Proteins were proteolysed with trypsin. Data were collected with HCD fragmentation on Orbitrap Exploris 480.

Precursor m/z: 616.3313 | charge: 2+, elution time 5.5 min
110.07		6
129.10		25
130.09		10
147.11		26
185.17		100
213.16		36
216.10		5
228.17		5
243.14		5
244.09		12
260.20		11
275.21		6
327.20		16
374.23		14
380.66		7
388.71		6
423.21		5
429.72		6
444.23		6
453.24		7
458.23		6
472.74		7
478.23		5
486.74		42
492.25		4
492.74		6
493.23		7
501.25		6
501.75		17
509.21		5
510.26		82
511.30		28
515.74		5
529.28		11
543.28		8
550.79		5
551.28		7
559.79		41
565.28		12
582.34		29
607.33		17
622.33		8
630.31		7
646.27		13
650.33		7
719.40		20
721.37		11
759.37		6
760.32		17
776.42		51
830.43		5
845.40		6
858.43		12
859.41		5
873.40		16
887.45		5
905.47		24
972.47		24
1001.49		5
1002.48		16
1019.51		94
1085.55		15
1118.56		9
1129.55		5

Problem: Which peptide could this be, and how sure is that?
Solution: LVNEGHAHNIK, probability 99%

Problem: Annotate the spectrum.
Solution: 185.17 = a2 | 1019.51 = y9 | 510.26 = y9++ | 776.42 = y7 | 486.74 = b9++ | 559.79 = y10++ | 213.16 = b2 | 582.34 = y5 | 511.30 = y4 | 147.11 = y1 | 129.10 = y1-H2O | 972.47 = b9 | 905.47 = y8 | 719.40 = y6 | 501.75 = y9-NH3++ | 607.33 = precursor-H2O++ | 1002.48 = y9-NH3 | 327.20 = b3 | 1085.55 = b10 | 244.09 = NE internal | 858.43 = b8 | 721.37 = b7 | 260.20 = y2 | 130.09 = y1-NH3 | 543.28 = b10++ | 622.33 = a6 | 650.33 = b6 | 551.28 = y10-NH3++ | 453.24 = y8++ | 388.71 = y7++ | 444.23 = y8-H2O++ | 110.07 = Imm-H | 501.25 = y9-H2O++ | 429.72 = b8++ | 216.10 = NE-CO internal | 887.45 = y8-H2O | 550.79 = y10-H2O++ | 830.43 = a8

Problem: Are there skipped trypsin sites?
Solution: Count: 0.

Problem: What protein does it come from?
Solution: DNA-directed RNA polymerase subunit beta' (rpoC, A0A8S0WLQ8), residues 374 to 384.

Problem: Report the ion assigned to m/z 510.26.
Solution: The identity of the m/z 510.26 peak is y9++: the last 9 residues (NEGHAHNIK), charge 2+.